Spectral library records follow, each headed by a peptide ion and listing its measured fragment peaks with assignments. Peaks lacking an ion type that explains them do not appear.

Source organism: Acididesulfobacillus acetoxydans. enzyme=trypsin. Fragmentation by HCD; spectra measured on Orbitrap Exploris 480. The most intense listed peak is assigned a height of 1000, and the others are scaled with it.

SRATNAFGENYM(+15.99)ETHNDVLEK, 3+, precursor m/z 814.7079
102.06 [228] imm(E)
110.07 [141] imm(H)
120.08 [186] imm(F)
129.10 [599] y1-H2O
130.09 [291] y1-NH3
136.08 [422] imm(Y)
147.11 [739] y1
258.15 [587] y2-H2O
276.16 [393] y2
389.24 [229] y3
427.73 [177] y7++
478.25 [180] y8++
488.31 [258] y4
584.29 [199] b6-NH3
601.31 [360] b6
606.28 [322] b11++
616.29 [167] y10++
697.82 [167] y11++
717.38 [329] y6
748.38 [404] b7
788.36 [362] b8-NH3
793.38 [1000] prec-CH4SO+++
805.40 [278] b8
809.05 [658] prec-NH3+++
854.44 [329] y7
934.45 [563] b9
955.50 [209] y8
969.41 [172] b17-NH3++
977.91 [632] b17++
1027.44 [561] b18++
1048.49 [628] b10
1084.00 [302] b19++
1084.51 [541] b19++ isotope
1148.50 [165] b20++
1211.55 [214] b11
1231.58 [121] y10
Certainty: secure

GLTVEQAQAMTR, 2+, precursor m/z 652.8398
101.07 [70] imm(Q)
143.12 [185] a2
171.11 [127] b2
173.13 [174] int TV-CO
175.12 [116] y1
201.12 [122] int TV
211.11 [69] int VE-H2O
229.12 [59] int VE
254.15 [281] b3-H2O
272.16 [266] b3
276.17 [76] y2
353.22 [142] b4-H2O
357.18 [70] int VEQ
371.23 [39] b4
407.21 [105] y3
478.25 [206] y4
606.30 [245] y5
677.34 [418] y6
788.37 [81] y7-NH3
805.40 [538] y7
916.43 [89] y8-H2O
917.43 [91] y8-NH3
934.45 [1000] y8
1033.51 [271] y9
1134.57 [161] y10
Certainty: secure

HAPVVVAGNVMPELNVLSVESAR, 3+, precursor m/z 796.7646
104.05 [141] imm(M)
110.07 [108] imm(H)
172.07 [61] int GN
175.12 [82] y1
199.11 [59] int PE-CO
209.10 [104] b2
227.10 [120] int PE
243.11 [102] int AGN
302.19 [85] b6++
333.19 [49] y3
337.71 [144] b7++
340.19 [63] int PEL
366.21 [96] b8++
423.24 [88] b9++
454.23 [110] int PELN
462.24 [111] y4
472.77 [348] b10++
504.29 [148] b5
553.30 [93] int PELNV
561.30 [72] y5
603.37 [236] b6
648.34 [354] y6
657.36 [296] y12++
674.40 [140] b7
731.43 [124] b8
761.42 [396] y7
814.44 [72] b16++
845.47 [557] b9
860.49 [97] y8
916.54 [70] a10
944.54 [425] b10
974.54 [272] y9
1075.58 [475] b11
1087.61 [144] y10
1216.67 [66] y11
1296.70 [88] y12-NH3
1313.71 [1000] y12
1444.74 [91] y13
1445.75 [106] y13 isotope
Certainty: secure

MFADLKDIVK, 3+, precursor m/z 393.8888
104.05 [728] imm(M)
120.08 [803] imm(F)
129.10 [1000] y1-H2O
130.09 [501] y1-NH3
147.11 [900] y1
246.18 [208] y2
251.12 [400] a2
334.14 [192] int FAD
358.24 [502] y6++
415.75 [218] y7++
451.27 [331] y8++
524.81 [200] y9++
602.39 [339] y5
830.49 [293] y7
Certainty: secure